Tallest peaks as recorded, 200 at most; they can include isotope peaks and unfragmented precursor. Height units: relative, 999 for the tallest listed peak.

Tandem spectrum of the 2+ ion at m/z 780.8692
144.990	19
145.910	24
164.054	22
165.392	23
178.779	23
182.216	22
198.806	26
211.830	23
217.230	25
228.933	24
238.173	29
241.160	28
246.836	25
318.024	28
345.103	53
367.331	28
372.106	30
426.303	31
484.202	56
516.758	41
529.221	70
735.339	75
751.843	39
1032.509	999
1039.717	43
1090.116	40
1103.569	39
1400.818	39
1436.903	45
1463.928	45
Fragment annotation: internal DDN (345.103); y9 2+ (516.758); b5 (529.221); y6 (735.339); y9 (1032.509)
ID: LDDNAPTVSWAESR
P(correct): 60%

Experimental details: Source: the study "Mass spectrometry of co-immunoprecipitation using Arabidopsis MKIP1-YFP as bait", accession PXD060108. Sampled organism(s): Arabidopsis thaliana. Recorded for this sample: strain: Col-0; extract: anti-YFP co-immunoprecipitate. Digestion was done with trypsin. Instrument for these spectra: Q Exactive. Fragments with a clear isotope pattern were recalculated as singly charged ions.